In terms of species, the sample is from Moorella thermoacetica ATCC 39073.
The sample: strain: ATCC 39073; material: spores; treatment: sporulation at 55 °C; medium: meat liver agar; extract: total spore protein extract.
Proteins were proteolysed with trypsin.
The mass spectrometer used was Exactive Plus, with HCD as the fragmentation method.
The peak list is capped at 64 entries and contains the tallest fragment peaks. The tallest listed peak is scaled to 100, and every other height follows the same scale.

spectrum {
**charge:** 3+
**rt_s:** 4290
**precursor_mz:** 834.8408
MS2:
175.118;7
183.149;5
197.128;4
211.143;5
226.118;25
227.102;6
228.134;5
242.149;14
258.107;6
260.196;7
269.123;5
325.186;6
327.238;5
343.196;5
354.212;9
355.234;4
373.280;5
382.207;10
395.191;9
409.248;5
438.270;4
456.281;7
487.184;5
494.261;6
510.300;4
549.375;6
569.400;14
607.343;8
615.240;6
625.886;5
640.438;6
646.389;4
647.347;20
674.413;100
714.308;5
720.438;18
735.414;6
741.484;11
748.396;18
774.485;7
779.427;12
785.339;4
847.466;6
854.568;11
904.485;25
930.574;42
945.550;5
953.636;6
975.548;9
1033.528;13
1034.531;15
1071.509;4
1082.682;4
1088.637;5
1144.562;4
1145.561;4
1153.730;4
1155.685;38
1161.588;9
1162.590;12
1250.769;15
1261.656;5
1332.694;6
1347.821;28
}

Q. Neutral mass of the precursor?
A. With 1.00728 as the proton mass, (m/z − 1.00728) × 3 = 2501.501 Da.

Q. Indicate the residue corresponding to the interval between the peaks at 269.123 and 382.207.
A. gap=113.084; residue=leucine or isoleucine (L/I); residue mass=113.084

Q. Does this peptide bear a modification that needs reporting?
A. No, none.

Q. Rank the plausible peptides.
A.
* GPNIKPLPLPQPPAEVITAPVLLK 99%

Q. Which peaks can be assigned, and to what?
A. 260.196 -> y2, 373.280 -> y3, 569.400 -> y5, 640.438 -> y6, 741.484 -> y7, 854.568 -> y8, 953.636 -> y9, 1082.682 -> y10, 1250.769 -> y12, 625.886 -> y12^2, 1347.821 -> y13, 674.413 -> y13^2, 269.123 -> b3, 382.207 -> b4, 510.300 -> b5, 720.438 -> b7, 409.248 -> b8^2, 930.574 -> b9, 1155.685 -> b11, 354.212 -> a4, 183.149 -> PL-CO internal, 197.128 -> PV internal, 211.143 -> PL internal, 226.118 -> PQ internal, 228.134 -> NI internal, 325.186 -> PNI internal, 395.191 -> PPAE internal, 494.261 -> PPAEV internal, 607.343 -> PPAEVI internal, 646.389 -> PLPLPQ internal

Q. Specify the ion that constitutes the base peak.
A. The m/z 674.413 peak is y13^2, meaning the last 13 residues (PPAEVITAPVLLK), charge 2+.